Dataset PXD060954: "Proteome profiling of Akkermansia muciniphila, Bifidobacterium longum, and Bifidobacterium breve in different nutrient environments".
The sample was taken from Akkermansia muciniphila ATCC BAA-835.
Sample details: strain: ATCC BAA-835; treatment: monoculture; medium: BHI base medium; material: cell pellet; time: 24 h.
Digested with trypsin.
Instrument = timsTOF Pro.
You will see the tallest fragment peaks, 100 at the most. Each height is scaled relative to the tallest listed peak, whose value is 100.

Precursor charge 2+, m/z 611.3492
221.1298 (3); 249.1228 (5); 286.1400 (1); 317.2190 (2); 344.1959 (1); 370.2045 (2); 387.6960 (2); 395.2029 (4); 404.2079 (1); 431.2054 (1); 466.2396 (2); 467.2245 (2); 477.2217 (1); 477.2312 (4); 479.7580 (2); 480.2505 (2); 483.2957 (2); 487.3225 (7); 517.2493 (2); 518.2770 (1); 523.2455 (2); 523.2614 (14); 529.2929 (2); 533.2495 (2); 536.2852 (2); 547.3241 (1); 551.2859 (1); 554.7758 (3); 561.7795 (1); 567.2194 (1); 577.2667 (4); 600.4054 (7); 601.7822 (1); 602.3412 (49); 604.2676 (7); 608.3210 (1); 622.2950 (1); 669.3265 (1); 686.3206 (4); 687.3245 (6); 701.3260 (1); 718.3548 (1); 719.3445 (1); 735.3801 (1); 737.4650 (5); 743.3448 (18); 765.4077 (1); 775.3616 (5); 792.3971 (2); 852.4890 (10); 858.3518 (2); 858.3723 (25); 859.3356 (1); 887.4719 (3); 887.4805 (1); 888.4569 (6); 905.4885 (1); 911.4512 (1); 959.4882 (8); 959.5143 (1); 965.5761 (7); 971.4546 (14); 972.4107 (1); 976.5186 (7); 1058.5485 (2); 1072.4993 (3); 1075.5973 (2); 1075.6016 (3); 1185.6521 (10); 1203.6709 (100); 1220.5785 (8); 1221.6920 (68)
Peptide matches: {"QQIDHIGIAVK": "confident"}
Modified residues: none; Molecular formula: C54H92N16O16; Explained intensity: 44%; Bonds covered: 10 of 10; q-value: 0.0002; Protein's organism: Akkermansia muciniphila; Measured neutral mass: 1220.684 Da; Cleavage: one end was not made by the enzyme
Fragment annotation:
m/z 317.22: y(3)
m/z 487.32: y(5)
m/z 600.41: y(6)
m/z 737.47: y(7)
m/z 852.49: y(8)
m/z 965.58: y(9)
m/z 483.30: y(9)^2
m/z 547.32: y(10)^2
m/z 370.20: b(3)
m/z 622.30: b(5)
m/z 735.38: b(6)
m/z 792.40: b(7)
m/z 905.49: b(8)
m/z 976.52: b(9)
m/z 1075.60: b(10)
m/z 467.22: b(4)-H2O
m/z 718.35: b(6)-NH3
m/z 775.36: b(7)-NH3
m/z 387.70: b(7)-H2O^2
m/z 887.47: b(8)-H2O
m/z 888.46: b(8)-NH3
m/z 959.49: b(9)-NH3
m/z 479.76: b(9)-H2O^2
m/z 480.25: b(9)-NH3^2
m/z 1058.55: b(10)-NH3
m/z 529.29: b(10)-H2O^2
m/z 602.34: precursor-H2O^2
m/z 1221.69: precursor